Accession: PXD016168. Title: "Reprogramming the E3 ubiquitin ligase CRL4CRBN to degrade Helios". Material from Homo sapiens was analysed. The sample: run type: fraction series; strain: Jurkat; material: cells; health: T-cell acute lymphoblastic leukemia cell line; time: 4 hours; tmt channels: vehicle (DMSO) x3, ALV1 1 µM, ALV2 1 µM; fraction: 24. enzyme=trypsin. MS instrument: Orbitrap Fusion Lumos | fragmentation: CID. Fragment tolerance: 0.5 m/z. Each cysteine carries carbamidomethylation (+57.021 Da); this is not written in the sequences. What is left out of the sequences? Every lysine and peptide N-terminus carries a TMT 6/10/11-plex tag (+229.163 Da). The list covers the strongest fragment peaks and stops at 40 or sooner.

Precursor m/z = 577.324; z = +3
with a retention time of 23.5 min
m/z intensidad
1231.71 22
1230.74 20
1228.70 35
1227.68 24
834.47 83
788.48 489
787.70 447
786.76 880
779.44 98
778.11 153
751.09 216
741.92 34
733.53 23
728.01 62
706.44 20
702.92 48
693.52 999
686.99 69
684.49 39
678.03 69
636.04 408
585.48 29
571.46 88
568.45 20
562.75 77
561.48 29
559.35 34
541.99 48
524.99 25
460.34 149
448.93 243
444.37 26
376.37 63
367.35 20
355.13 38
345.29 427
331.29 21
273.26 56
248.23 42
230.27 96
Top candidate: N[Deamidated]DTSGEYKK
Posterior probability: 99%
Alternatives: none found
PTMs: deamidation on N1
Molecular formula: C67[13C]12H127N14[15N]3O25
Theoretical neutral mass: 1728.9503 Da
Backbone bonds with an ion: 7 of 8
From protein: Annexin A6 (ANXA6, P08133)
Organism: Homo sapiens
Observed mass: 1728.950 Da
Labelled peaks:
- y1, 376.37
- y2, 733.53
- y2²⁺, 367.35
- y3²⁺, 448.93
- y5²⁺, 541.99
- y6²⁺, 585.48
- y7²⁺, 636.04
- y8²⁺, 693.52
- b1, 345.29
- b2, 460.34
- b3, 561.48
- b6, 834.47
- b8²⁺, 678.03
- y8-H2O²⁺, 684.49
- p-H2O³⁺, 571.46